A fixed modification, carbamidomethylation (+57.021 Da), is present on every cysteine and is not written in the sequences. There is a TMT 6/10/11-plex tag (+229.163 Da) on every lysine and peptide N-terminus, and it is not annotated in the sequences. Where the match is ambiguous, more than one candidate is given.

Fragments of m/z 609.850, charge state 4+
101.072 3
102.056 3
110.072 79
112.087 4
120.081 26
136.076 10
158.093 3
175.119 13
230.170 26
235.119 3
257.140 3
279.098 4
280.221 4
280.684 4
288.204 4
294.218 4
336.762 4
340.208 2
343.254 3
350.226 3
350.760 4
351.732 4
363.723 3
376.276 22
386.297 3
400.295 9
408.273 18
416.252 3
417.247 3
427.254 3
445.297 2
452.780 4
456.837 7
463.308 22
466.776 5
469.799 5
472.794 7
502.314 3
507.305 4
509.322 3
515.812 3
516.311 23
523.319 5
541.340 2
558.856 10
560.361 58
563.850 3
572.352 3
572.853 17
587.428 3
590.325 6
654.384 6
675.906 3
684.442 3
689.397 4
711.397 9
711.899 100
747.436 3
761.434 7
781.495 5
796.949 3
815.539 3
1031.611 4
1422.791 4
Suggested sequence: KLDESIYDVAFHPSK
Match confidence: 99%
Monoisotopic mass: 2435.3669 Da; Share of listed intensity explained: 76%; Cleavages seen: 13 of 14
What each peak is: 711.899 [b8(2+)]; 110.072 [immonium H]; 560.361 [y3]; 230.170 [tag ion]; 120.081 [immonium F]; 516.311 [b5(2+)]; 463.308 [y2]; 376.276 [y1]; 408.273 [b3(2+)]; 572.853 [b6(2+)]; 136.076 [immonium Y]; 472.794 [b4(2+)]; 761.434 [b9(2+)]; 654.384 [b7(2+)]; 350.760 [b2(2+)]; 1422.791 [b8]; 280.684 [y3(2+)]; 294.218 [b1(2+)]; 1031.611 [b5]; 279.098 [internal YD]; 507.305 [b5-H2O(2+)]; 796.949 [b10(2+)]; 815.539 [b3]; 587.428 [b1]; 563.850 [b6-H2O(2+)]; 235.119 [internal HP]; 102.056 [immonium E]; 445.297 [y2-H2O]; 340.208 [y4-H2O(2+)]

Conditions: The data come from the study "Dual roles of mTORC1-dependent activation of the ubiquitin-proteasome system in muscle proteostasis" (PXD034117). Taxon: Mus musculus. Experimental condition: material: skeletal muscle. Digestion: trypsin. The mass spectrometer was Q Exactive HF.